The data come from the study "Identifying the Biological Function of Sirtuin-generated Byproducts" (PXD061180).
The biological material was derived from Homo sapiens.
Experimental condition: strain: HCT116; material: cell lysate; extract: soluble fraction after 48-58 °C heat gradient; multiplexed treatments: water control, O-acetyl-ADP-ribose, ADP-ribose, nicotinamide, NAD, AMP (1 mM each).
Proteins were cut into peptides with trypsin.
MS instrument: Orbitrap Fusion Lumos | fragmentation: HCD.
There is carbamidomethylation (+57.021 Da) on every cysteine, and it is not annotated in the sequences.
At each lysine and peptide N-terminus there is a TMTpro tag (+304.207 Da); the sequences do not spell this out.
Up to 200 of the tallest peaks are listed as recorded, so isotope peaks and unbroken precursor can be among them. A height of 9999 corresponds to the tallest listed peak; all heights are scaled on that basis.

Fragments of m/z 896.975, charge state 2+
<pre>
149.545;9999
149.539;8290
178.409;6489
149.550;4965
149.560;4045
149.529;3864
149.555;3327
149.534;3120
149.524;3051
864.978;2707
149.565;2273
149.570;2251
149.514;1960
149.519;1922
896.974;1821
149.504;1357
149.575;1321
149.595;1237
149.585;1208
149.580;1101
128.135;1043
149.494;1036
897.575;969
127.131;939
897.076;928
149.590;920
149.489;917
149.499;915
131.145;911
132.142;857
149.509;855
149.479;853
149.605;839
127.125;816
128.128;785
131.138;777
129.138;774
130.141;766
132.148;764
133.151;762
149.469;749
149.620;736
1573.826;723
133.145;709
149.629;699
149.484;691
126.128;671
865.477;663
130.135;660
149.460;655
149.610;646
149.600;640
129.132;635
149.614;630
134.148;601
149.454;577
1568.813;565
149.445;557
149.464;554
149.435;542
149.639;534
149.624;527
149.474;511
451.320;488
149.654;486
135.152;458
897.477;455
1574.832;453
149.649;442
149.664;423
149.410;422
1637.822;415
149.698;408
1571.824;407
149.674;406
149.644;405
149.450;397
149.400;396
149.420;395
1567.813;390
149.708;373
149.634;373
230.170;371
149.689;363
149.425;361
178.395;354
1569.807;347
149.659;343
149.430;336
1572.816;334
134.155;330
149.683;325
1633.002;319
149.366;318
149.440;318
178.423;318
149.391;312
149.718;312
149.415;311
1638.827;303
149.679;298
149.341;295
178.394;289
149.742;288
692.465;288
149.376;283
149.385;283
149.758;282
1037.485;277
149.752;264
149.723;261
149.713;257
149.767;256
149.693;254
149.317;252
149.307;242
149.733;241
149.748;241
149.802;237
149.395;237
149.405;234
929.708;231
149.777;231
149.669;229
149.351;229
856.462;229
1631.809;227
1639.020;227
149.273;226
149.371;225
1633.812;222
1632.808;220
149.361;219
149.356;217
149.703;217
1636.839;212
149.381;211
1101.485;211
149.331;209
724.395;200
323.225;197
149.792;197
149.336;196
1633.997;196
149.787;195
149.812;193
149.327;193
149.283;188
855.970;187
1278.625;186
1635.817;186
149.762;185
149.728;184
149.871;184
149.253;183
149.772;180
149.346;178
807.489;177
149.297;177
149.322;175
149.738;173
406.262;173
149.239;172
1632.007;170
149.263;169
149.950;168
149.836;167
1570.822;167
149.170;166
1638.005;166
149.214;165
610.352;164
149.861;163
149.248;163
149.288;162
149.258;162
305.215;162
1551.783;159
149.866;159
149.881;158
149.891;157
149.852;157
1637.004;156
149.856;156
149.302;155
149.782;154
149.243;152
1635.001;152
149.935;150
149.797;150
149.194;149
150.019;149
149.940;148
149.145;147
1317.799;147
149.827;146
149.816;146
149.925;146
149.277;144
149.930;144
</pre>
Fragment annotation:
* 451.320 = y1
* 692.465 = y3
* 807.489 = y4
* 406.262 = b1
* 610.352 = b3
* 724.395 = b4
* 1101.485 = b7
* 1037.485 = b7-CH4SO
* 1278.625 = b9-CH4SO
* 864.978 = p-CH4SO(2+)
* 896.974 = p(2+)
* 305.215 = tag ion
* 126.128 = reporter ion
* 127.125 = reporter ion
* 127.131 = reporter ion
* 128.128 = reporter ion
* 128.135 = reporter ion
* 129.132 = reporter ion
* 129.138 = reporter ion
* 130.135 = reporter ion
* 130.141 = reporter ion
* 131.138 = reporter ion
* 131.145 = reporter ion
* 132.142 = reporter ion
* 132.148 = reporter ion
* 133.145 = reporter ion
* 133.151 = reporter ion
* 134.148 = reporter ion
* 134.155 = reporter ion
* 135.152 = reporter ion
* 865.477 = p-CH4SO(2+) M+1
* 897.477 = p(2+) M+1
Leading candidate: TGFNM[Oxidation]DDLQK
Posterior probability: 60%